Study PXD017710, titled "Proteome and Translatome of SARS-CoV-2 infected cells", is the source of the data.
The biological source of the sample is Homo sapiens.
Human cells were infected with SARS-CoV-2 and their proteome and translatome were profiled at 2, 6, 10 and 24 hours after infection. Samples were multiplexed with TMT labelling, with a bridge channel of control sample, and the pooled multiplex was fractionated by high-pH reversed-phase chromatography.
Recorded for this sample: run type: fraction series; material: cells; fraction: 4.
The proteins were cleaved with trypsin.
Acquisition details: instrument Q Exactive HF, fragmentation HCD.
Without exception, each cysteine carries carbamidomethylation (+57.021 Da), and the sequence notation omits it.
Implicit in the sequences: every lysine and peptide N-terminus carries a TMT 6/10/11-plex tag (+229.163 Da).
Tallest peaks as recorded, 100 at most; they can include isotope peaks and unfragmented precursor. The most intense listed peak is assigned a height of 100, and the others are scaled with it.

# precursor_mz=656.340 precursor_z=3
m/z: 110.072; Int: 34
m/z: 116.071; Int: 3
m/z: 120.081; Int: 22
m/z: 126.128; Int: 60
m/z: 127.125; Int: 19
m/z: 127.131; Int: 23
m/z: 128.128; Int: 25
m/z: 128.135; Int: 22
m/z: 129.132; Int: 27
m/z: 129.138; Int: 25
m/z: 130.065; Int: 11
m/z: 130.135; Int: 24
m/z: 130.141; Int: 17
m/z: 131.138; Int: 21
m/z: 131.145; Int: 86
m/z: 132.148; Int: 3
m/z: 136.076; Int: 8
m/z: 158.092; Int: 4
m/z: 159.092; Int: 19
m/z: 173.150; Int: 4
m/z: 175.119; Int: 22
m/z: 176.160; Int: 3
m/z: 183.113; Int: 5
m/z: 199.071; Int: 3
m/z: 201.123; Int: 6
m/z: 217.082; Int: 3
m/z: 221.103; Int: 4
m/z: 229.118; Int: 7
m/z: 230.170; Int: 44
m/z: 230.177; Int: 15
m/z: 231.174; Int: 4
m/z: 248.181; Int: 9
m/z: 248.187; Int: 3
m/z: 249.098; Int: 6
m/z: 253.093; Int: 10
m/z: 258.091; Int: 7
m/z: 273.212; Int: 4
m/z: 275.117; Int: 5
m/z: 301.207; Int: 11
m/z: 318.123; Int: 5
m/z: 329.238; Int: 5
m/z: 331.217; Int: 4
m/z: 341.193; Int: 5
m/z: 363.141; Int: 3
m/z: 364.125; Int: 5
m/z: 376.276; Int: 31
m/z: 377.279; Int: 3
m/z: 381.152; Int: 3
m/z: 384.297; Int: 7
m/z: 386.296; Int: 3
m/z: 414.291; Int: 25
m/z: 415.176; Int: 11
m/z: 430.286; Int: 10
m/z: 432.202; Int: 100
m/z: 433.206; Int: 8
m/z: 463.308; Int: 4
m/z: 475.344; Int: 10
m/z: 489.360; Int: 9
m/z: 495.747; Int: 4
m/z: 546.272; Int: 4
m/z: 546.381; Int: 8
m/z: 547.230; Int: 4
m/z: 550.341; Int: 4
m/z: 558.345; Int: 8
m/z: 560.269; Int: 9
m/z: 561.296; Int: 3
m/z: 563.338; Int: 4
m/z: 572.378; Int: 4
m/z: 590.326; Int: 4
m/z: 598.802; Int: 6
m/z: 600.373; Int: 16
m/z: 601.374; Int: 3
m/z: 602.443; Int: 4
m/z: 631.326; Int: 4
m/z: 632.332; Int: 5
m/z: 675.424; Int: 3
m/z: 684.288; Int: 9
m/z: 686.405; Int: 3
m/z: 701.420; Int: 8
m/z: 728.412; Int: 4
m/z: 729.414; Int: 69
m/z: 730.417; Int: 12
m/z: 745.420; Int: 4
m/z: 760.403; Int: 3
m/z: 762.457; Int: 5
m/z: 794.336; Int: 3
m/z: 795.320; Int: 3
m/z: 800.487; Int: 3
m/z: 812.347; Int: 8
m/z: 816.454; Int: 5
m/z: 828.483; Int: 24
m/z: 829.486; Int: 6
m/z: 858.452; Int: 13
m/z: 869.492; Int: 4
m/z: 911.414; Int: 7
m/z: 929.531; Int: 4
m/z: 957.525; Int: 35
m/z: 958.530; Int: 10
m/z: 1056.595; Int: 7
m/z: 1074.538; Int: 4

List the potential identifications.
{"ALWEVEVVQHDPCR": "99%"}

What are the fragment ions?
[(110.07, "H immonium"), (126.13, "tag reporter"), (127.13, "tag reporter"), (127.13, "tag reporter"), (128.13, "tag reporter"), (128.14, "tag reporter"), (129.13, "tag reporter"), (129.14, "tag reporter"), (130.14, "tag reporter"), (130.14, "tag reporter"), (131.14, "tag reporter"), (131.15, "tag reporter"), (132.15, "tag reporter iso1"), (158.09, "y1-NH3"), (159.09, "W immonium"), (175.12, "y1"), (201.12, "int. EV-CO"), (229.12, "int. EV"), (230.17, "intact tag"), (231.17, "intact tag iso1"), (253.09, "int. HD"), (258.09, "int. PC"), (273.21, "a1"), (301.21, "b1"), (318.12, "y2-NH3"), (381.15, "int. QHD"), (386.30, "a2"), (414.29, "b2"), (415.18, "y3-NH3"), (432.20, "y3"), (433.21, "y3 iso1"), (547.23, "y4"), (572.38, "a3"), (600.37, "b3"), (601.37, "b3 iso1"), (684.29, "y5"), (701.42, "a4"), (729.41, "b4"), (730.42, "b4 iso1"), (794.34, "y6-H2O"), (795.32, "y6-NH3"), (800.49, "a5"), (812.35, "y6"), (828.48, "b5"), (829.49, "b5 iso1"), (911.41, "y7"), (929.53, "a6"), (957.53, "b6"), (958.53, "b6 iso1"), (1056.60, "b7")]

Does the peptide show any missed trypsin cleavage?
Missed cleavages: none.

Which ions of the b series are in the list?
b1, b2, b3, b4, b5, b6 and b7.

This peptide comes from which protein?
Inositol 1,4,5-trisphosphate-gated calcium channel ITPR1 (ITPR1, Q14643), residues 280 to 293.